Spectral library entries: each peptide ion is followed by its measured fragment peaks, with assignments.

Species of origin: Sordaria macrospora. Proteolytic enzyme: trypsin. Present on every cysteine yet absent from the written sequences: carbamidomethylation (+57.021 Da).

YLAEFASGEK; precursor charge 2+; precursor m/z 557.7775
84.045 7 imm. E-18
84.081 9 imm. K-17
86.097 51 imm. L/I
87.056 4
88.040 3
102.055 7 imm. E
110.071 7
120.081 8 imm. F
129.102 15 y1-18
130.086 3 y1-17
136.076 100 imm. Y
141.102 3
144.080 7
147.076 3
147.113 10 y1
157.133 3 int(LA-28)
158.092 4
169.097 2
171.091 4
173.091 3 int(AE-28)
175.118 7
185.129 2 int(LA)
186.088 3
187.107 6
198.256 2
199.086 5
199.107 4
201.087 5 int(AE)
201.122 6
227.102 3
235.143 10
249.159 86 a2
258.122 12
262.151 6
269.092 14
277.154 24 b2
286.115 13
333.177 8 y3
348.153 3 int(AEF)
371.238 4
414.271 8
415.161 4
420.207 12 y4
425.203 2
464.207 4
487.249 4
491.248 8 y5
494.261 3
577.295 3
595.303 3
638.315 22 y6
640.364 27
670.377 2
701.375 3
715.324 2
716.332 5
751.396 12
767.355 16 y7
769.409 18
820.384 2 y8-18
835.373 4
838.393 75 y8
849.428 2
951.475 10 y9
ID confidence: 99%

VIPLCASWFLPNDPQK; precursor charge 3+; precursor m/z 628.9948
130.062 5
147.113 2 y1
159.091 9 imm. W
183.149 8 int(IP-28)
185.164 27 a2
211.143 5 int(IP)
212.102 2 int(PN)
213.159 9 b2
226.118 8 int(PQ)
232.073 1 int(CA)
233.164 2
244.110 3
258.145 1 y2-17
274.118 2 int(SW)
275.170 1 y2
280.164 2
301.790 2
319.105 2 int(CAS)
327.129 9 int(PND)
337.185 2
343.181 1
349.676 9 y6(2+)
351.202 4
354.213 1 y3-18
358.159 1
371.174 12 int(PLC)
372.224 36 y3
440.211 2 int(LPND)
442.211 8 int(PLCA)
469.245 1 y4-18
487.176 1
487.250 4 y4
511.230 4
529.240 6 int(PLCAS)
546.268 2
552.237 4 int(PNDPQ)
601.291 5 y5
652.251 1
680.325 1 y6-18
681.315 4 y6-17
687.325 3
697.309 7
698.346 100 y6
715.322 10 int(PLCASW)
811.430 18 y7
812.421 1
834.394 4
844.378 6
862.391 10
927.460 3 b8
958.496 9 y8
961.453 2
975.475 2
1074.526 3 b9
1144.566 3 y9
1231.598 4 y10
1302.621 3
1462.648 4
ID confidence: 99%